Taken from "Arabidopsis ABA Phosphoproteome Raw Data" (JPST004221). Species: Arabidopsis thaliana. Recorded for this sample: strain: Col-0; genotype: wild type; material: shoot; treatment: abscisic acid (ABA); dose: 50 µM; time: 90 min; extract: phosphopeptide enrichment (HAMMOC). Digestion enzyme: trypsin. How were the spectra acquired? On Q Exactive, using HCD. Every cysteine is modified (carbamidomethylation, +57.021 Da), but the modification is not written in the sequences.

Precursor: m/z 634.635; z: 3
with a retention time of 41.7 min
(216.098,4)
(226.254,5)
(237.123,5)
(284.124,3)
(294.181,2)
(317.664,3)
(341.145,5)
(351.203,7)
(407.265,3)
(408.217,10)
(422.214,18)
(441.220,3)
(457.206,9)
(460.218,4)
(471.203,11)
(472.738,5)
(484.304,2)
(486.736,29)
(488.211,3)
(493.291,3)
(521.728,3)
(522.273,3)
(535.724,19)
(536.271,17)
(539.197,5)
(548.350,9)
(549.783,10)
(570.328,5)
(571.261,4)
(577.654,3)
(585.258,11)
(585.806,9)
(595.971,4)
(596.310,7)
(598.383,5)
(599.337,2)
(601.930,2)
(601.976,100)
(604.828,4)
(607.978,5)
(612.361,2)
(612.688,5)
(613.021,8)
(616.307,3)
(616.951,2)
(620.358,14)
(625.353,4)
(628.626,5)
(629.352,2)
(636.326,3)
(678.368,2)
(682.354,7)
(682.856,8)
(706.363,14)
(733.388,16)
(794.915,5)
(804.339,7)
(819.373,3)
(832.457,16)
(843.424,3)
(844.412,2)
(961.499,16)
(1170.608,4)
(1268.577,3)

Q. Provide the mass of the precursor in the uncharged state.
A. From (m/z − 1.00728) × 3 we get 1900.883 Da.

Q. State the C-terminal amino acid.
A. It is lysine (K).

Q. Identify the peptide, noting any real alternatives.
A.
- SQS[Phospho]RPPAHEVVPGEGFK (98%)

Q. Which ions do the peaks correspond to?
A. 216.098: b2, 284.124: internal-PGE, 294.181: y2, 317.664: y6 2+, 341.145: internal-PGEG, 351.203: y3, 408.217: y8-NH3 2+, 422.214: b8-H3PO4 2+, 441.220: b4-H3PO4, 471.203: b8 2+, 472.738: y9-NH3 2+, 486.736: b9-H3PO4 2+, 488.211: internal-PGEGF, 535.724: b9 2+, 536.271: b10-H3PO4 2+, 539.197: b4, 549.783: y10 2+, 585.258: b10 2+, 585.806: b11-H3PO4 2+, 601.976: precursor-H3PO4 3+, 616.307: y6-H2O, 628.626: precursor-H2O 3+, 682.354: y13 2+, 682.856: y13 2+ 13C, 706.363: b7-H3PO4, 733.388: y7, 794.915: y15-H3PO4 2+, 804.339: b7, 832.457: y8, 843.424: b8-H3PO4, 961.499: y9, 1170.608: b11-H3PO4, 1268.577: b11

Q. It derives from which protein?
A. Nucleolar GTP-binding protein 1 (At1g50920, Q9C6I8), residues 602 to 618 (other genes whose proteins hold it: 1).

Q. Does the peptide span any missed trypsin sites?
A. Missed sites: 0.